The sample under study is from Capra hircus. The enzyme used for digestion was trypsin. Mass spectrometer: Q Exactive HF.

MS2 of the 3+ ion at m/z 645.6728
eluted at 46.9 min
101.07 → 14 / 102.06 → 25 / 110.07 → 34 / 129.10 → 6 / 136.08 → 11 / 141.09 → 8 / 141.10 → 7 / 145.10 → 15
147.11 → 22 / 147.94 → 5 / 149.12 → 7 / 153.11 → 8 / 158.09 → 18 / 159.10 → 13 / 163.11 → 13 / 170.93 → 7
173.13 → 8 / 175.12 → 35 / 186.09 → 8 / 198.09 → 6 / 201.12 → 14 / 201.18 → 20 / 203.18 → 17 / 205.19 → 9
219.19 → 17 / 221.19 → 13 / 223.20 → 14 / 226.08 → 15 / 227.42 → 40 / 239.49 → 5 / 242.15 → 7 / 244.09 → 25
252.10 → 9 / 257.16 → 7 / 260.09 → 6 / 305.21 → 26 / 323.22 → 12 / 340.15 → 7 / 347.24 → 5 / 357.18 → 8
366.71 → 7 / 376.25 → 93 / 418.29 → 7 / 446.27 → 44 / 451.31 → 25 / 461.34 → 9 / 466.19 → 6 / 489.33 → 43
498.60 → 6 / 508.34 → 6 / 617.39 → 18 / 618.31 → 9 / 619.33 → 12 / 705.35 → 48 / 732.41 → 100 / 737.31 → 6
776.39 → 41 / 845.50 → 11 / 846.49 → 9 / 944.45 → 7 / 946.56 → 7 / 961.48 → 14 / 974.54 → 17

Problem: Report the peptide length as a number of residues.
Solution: Residue count: 16.

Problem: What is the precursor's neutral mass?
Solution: Using (m/z − 1.00728) × 3, the mass is 1933.997 Da.

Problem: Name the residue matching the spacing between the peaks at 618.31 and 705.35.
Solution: The interval measures 87.04 and matches serine (S), residue mass 87.03.

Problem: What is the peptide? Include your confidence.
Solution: [+304.2054]-ALQDLENAASGDATVR
Certainty: very high

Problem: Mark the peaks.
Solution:
y1+ 175.12
y4+ 446.27
y6+ 618.31
y7+ 705.35
y8+ 776.39
y10+ 961.48
b1+ 376.25
b2+ 489.33
b3+ 617.39
b4+ 732.41
b5+ 845.50
b6+ 974.54
y1-NH3+ 158.09
y2-NH3+ 257.16
y10-NH3+ 944.45
a2+ 461.34
TV-CO internal 173.13
NA internal 186.09
TV internal 201.12
QD internal 244.09
SGD internal 260.09
LQD internal 357.18
imm(Q) 101.07
imm(E) 102.06
whole tag 305.21

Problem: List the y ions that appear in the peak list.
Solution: y1, y4, y6, y7, y8 and y10.